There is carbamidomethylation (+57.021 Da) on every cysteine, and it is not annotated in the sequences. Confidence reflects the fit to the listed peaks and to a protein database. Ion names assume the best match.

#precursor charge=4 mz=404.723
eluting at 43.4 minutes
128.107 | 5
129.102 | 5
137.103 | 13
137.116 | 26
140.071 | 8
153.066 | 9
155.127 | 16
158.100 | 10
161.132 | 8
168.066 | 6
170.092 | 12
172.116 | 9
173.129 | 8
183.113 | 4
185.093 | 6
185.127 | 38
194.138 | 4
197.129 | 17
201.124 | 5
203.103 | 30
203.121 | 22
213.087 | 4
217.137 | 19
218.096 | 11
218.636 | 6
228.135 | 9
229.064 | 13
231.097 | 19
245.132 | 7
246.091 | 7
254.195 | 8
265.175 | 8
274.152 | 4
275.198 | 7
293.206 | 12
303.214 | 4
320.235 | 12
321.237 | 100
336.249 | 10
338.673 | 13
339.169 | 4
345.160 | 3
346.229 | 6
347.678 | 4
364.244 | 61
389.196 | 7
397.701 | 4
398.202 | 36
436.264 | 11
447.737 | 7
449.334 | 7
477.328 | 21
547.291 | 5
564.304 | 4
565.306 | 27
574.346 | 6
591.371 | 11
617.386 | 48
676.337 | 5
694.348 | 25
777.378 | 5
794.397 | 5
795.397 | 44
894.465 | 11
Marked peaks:
y1 185.127
y2 321.237
y3 436.264
y3++ 218.636
y4 565.306
y5 694.348
y5++ 347.678
y6 795.397
y6++ 398.202
y7 894.465
y7++ 447.737
b2 194.138
b3 293.206
b4 364.244
b5 477.328
b6 591.371
y4-H2O 547.291
y4-H2O++ 274.152
y5-H2O 676.337
y5-H2O++ 338.673
y5-NH3++ 339.169
y6-H2O++ 389.196
b3-H2O 275.198
b6-NH3 574.346
a4 336.249
a5 449.334
int(VT-CO) 173.129
int(VT-H2O) 183.113
int(VT) 201.124
int(TE-CO) 203.103
int(TE-H2O) 213.087
int(NM-CO) 218.096
int(IN) 228.135
int(TE) 231.097
int(NM) 246.091
int(NMV) 345.160
Top candidate: K[+8.0142]GVAINMVTEEDK[+8.0142]R[+10.0083]
Reliability: 99%
Mods: a heavy SILAC label on K1, a heavy SILAC label on K13 and a heavy SILAC label on R14 | Calculated mass: 1614.8610 Da | Share of listed intensity explained: 65% | Cleavages seen: 12 of 13 | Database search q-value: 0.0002 | Protein: Eukaryotic initiation factor 4A-I (EIF4A1, P60842) | Neutral mass: 1614.863 Da | Residues the ladder does not order: K1-G2

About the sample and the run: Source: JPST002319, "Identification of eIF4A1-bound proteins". The specimen is from Homo sapiens. Proteolytic enzyme: trypsin. MS/MS acquired on Q Exactive.